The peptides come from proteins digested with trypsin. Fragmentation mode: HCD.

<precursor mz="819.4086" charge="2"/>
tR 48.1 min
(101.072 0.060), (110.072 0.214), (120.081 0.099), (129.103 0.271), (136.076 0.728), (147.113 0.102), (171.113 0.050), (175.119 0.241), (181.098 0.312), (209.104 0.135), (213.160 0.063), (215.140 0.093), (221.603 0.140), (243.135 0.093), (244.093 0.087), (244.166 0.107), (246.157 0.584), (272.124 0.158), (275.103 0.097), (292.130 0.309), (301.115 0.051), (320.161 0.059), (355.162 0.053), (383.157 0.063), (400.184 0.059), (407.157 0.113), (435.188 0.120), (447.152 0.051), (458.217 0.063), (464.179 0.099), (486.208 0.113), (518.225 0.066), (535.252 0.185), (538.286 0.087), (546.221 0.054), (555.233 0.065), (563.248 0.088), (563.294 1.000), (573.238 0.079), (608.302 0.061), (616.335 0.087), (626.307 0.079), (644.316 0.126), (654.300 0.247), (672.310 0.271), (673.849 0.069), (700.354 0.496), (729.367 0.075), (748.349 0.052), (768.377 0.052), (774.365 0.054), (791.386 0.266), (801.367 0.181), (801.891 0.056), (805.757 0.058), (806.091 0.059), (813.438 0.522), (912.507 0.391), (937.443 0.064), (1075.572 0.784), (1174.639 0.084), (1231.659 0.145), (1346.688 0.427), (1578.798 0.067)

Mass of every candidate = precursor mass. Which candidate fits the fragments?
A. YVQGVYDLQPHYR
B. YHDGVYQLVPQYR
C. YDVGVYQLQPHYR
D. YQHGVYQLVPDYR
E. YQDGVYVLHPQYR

Which one? E, YQDGVYVLHPQYR. Per candidate, the matched b and y ions number 3 for A, 2 for B, 4 for C, 6 for D and 16 for E.

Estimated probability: 0.99
Peak annotations: 175.119 y1+ +R, 563.294 y4+ +PQY, 700.354 y5+ +H, 813.438 y6+ +L, 912.507 y7+ +V, 1075.572 y8+ +Y, 538.286 y8++, 1174.639 y9+ +V, 1231.659 y10+ +G, 616.335 y10++, 1346.688 y11+ +D, 673.849 y11++, 292.130 b2+ +YQ, 407.157 b3+ +D, 464.179 b4+ +G, 563.248 b5+ +V, 729.367 y12-NH3++, 275.103 b2-NH3+, 447.152 b4-NH3+, 546.221 b5-NH3+, 535.252 a5+, 213.160 int. VL, 244.093 int. QD, 272.124 int. DGV, 301.115 int. QDG, 320.161 int. GVY, 400.184 int. QDGV, 435.188 int. DGVY, 101.072 immonium Q, 110.072 immonium H, 136.076 immonium Y